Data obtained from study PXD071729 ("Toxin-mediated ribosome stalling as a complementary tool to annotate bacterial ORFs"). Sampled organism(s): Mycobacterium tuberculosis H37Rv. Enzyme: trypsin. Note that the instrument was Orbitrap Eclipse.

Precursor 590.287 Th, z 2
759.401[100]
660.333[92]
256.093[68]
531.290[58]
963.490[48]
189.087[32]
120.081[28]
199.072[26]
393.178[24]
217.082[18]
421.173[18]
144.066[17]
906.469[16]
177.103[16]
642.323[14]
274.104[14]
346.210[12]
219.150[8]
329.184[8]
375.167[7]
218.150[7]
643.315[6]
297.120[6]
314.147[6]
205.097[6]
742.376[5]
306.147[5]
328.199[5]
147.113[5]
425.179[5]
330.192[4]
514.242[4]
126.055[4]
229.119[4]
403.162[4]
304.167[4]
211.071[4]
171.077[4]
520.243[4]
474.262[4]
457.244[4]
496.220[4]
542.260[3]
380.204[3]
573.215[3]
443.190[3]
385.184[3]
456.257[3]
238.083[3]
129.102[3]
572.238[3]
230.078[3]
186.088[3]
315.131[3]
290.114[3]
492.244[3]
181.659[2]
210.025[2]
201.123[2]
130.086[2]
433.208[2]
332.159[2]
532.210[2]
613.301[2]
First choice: DTGFVEGQQAK (prob. 0.99)
Mods: none
Backbone bonds with an ion: 8 of 10
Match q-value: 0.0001
Protein: Putative DNA-binding protein Rv0500A (Rv0500A, P9WKT7)
Location: 11-21
Measured neutral mass: 1178.559 Da
Order not shown by the fragments: D1-T2, G7-Q8
Peak assignments:
120.081 → imm. F
129.102 → y1-H2O
130.086 → y1-NH3
147.113 → y1
177.103 → internal GF-CO
186.088 → internal GQ
189.087 → a2
199.072 → b2-H2O
201.123 → y2-NH3
205.097 → internal GF
217.082 → b2
218.150 → y2
229.119 → internal VE
256.093 → b3-H2O
274.104 → b3
297.120 → internal EGQ-H2O
304.167 → internal GFV
306.147 → internal TGF
314.147 → internal GQQ
315.131 → internal EGQ
328.199 → y3-H2O
329.184 → y3-NH3
346.210 → y3
380.204 → y7²⁺
385.184 → internal GQQA
393.178 → a4
403.162 → b4-H2O
421.173 → b4
433.208 → internal GFVE
443.190 → internal EGQQ
456.257 → y4-H2O
457.244 → y4-NH3
492.244 → a5
520.243 → b5
531.290 → y5
642.323 → y6-H2O
660.333 → y6
742.376 → y7-NH3
759.401 → y7
906.469 → y8
963.490 → y9